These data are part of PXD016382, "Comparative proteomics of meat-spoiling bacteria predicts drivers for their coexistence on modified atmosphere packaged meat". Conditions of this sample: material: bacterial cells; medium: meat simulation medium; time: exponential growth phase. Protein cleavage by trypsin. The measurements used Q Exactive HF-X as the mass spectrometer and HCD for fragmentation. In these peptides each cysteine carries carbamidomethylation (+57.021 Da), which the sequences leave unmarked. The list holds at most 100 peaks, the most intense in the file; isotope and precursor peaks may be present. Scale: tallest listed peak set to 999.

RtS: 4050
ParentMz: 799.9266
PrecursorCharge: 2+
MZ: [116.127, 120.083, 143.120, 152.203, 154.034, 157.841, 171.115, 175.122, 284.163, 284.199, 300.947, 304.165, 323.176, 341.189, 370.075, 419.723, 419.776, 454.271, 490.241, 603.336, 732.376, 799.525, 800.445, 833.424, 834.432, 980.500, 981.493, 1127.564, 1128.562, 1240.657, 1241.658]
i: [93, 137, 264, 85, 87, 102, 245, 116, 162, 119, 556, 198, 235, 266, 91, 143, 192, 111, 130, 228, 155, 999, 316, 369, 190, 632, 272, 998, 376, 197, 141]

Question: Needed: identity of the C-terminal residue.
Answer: Arginine, symbol R.

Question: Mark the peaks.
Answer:
| m/z | ion |
|---|---|
| 120.083 | F immonium |
| 143.120 | a2 |
| 171.115 | b2 |
| 175.122 | y1 |
| 304.165 | y2 |
| 341.189 | b4-H2O |
| 454.271 | b5-H2O |
| 490.241 | y3 |
| 603.336 | y4 |
| 732.376 | y5 |
| 833.424 | y6 |
| 834.432 | y6 M+1 |
| 980.500 | y7 |
| 1127.564 | y8 |
| 1128.562 | y8 M+1 |
| 1240.657 | y9 |
| 1241.658 | y9 M+1 |

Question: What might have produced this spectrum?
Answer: {"GLSTLFFTELWER": "high"}

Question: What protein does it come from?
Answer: Di-tripeptide-proton ABC symporter (dtpT, A0A2X0QN39, Brochothrix thermosphacta), residues 22 to 34 (not unique: other genes encoding it, 1).

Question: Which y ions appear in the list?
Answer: y1, y2, y3, y4, y5, y6, y7, y8 and y9.

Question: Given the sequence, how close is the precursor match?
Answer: Compared with the calculated m/z (799.9143), the error amounts to +15.4 ppm.

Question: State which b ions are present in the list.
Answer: b2.